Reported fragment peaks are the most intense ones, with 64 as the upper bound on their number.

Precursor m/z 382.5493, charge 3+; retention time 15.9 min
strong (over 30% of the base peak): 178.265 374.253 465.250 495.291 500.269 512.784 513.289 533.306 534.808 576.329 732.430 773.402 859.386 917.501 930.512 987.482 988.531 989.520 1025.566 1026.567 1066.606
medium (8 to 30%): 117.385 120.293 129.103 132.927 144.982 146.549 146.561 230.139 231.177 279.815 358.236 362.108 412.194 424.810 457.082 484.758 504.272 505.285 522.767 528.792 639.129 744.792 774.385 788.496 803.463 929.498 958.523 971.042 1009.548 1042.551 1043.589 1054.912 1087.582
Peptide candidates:
  SLRMARANAR (0.99)
PTMs: none; Calculated mass: 1144.6247 Da; Error: +1.2 ppm; Explained intensity: 26%; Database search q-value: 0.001; Protein: Large ribosomal subunit protein eL13 (RPL13, P26373); Location: 181-190; Order taken from the database: S1-L2
Ion assignments:
988.531 c_9
576.329 c_5
374.253 c_3
732.430 c_6
465.250 z_8^2
917.501 c_8
773.402 z_7
505.285 c_4
803.463 c_7
1043.589 z_9+H
929.498 z_8
230.139 z_2

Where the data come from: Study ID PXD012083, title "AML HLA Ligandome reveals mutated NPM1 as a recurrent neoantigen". The origin of the sample is Homo sapiens. Experimental condition: clinical group: acute myeloid leukemia; extract: HLA-bound peptides (immunoprecipitation). No protease was used to prepare these peptides. Fragmentation was carried out by EThcD.